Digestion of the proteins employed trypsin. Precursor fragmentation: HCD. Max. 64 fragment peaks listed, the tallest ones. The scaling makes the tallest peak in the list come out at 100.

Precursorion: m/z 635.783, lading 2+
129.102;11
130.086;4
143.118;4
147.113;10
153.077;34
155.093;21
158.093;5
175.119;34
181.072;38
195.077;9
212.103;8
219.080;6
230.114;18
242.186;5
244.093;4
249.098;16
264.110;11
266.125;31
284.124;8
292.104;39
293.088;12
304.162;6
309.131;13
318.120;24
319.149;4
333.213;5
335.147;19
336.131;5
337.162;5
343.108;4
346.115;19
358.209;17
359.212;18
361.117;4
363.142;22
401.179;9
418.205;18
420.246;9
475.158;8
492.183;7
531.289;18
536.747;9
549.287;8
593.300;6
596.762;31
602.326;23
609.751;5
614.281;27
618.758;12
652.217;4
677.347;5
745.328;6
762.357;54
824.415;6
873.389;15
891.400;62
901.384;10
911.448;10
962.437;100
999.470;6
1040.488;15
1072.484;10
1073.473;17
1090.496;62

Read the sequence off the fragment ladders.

Taking the precursor at m/z 635.783 with its charge of 2+, we get a neutral mass of 1269.551 Da.

y ladder, read from the C-terminal end, beginning with water plus a proton (19.018):
y1 175.119: +156.101 = R
y2 304.162: +129.043 = E
y3 418.205: +114.043 = N
y4 531.289: +113.084 = L/I
y5 602.326: +71.037 = A
y6 762.357: +160.031 = C(+57.02)
y7 891.400: +129.043 = E
y8 962.437: +71.037 = A
y9 1090.496: +128.059 = Q
The last y ion falls 180.06 short of MH+, which corresponds to H with the terminal +43.01

Stepping through the b ions from the N-terminus, beginning from a proton (1.007):
b1 181.072: +180.065 = H with the terminal +43.01
b2 309.131: +128.059 = Q

The spectrum is assigned to [Carbamyl]-HQAEC[Carbamidomethyl]ALNER, calculated mass 1269.552 Da. Note that the steps do not separate L from I.

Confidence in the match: secure, 99%
Assigned peaks: {"a1+": 153.077, "y1-NH3+": 158.093, "y1+": 175.119, "b1+": 181.072, "internal NE": 244.093, "b2-NH3+": 292.104, "y2+": 304.162, "b2+": 309.131, "internal AEC[Carbamidomethyl]-H2O": 343.108, "internal AEC[Carbamidomethyl]": 361.117, "b3-NH3+": 363.142, "y3-NH3+": 401.179, "y3+": 418.205, "b4-NH3+": 492.183, "y4+": 531.289, "y9-H2O++": 536.747, "y5+": 602.326, "b5-NH3+": 652.217, "y6-NH3+": 745.328, "y6+": 762.357, "y7-H2O+": 873.389, "y7+": 891.400, "y8+": 962.437, "y9-H2O+": 1072.484, "y9-NH3+": 1073.473, "y9+": 1090.496}